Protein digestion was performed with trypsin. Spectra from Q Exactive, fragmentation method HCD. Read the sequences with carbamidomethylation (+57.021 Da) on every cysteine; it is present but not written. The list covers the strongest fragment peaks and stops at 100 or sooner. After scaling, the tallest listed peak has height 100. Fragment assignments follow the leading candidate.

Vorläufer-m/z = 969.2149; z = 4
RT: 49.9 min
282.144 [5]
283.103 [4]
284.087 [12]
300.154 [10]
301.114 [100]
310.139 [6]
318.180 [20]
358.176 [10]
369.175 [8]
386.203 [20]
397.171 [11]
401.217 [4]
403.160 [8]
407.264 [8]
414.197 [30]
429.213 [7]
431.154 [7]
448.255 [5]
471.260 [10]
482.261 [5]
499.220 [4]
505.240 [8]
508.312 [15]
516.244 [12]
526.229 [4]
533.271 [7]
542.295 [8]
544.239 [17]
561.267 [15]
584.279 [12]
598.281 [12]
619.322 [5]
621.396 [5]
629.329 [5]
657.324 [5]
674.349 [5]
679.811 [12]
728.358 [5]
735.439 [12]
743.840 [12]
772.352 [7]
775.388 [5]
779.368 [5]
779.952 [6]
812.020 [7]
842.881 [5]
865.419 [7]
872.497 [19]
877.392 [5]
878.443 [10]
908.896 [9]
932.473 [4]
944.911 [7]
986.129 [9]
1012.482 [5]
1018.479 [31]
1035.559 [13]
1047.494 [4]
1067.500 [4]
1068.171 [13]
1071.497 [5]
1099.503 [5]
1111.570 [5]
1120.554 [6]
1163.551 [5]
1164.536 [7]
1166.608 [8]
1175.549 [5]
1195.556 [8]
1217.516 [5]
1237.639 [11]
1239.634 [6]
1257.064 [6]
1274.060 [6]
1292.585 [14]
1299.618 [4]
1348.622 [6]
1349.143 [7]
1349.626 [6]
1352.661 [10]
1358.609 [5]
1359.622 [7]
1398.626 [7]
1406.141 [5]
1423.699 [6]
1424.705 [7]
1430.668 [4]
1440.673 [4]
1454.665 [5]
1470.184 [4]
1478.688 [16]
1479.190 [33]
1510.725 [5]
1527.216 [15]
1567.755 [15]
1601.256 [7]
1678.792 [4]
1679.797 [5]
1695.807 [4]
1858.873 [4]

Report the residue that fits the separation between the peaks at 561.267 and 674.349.
The difference is 113.082, which corresponds to leucine or isoleucine (L/I), residue mass 113.084.

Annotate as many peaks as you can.
282.14,internal EGL-18
283.10,b3-18
284.09,b3-17
300.15,internal EGL
301.11,b3
318.18,internal GLF
358.18,internal PPY
386.20,a4
397.17,b4-17
407.26,y3
414.20,b4
471.26,internal PPYL
505.24,internal FPPY
508.31,y4
533.27,a5
542.30,internal PPYLA
544.24,b5-17
561.27,b5
619.32,y10^2
621.40,y5
657.32,b6-17
674.35,b6
735.44,y6
872.50,y7
986.13,y26^3
1018.48,y27^3
1035.56,y8
1067.50,y28^3
1166.61,y9
1237.64,y10
1348.62,y24^2
1352.66,y11
1423.70,y12
1424.71,y12 M+1
1470.18,y26-17^2
1478.69,y26^2
1479.19,y26^2 M+1
1510.73,y13
1527.22,y27^2
1567.76,y14
1678.79,y15-17
1679.80,y15-17 M+1
1695.81,y15
1858.87,y16

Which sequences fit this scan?
NEGLFIFPPYLAGEHSGWYQGSADAMYHNITFLK
Probability correct: 0.99
Next best: none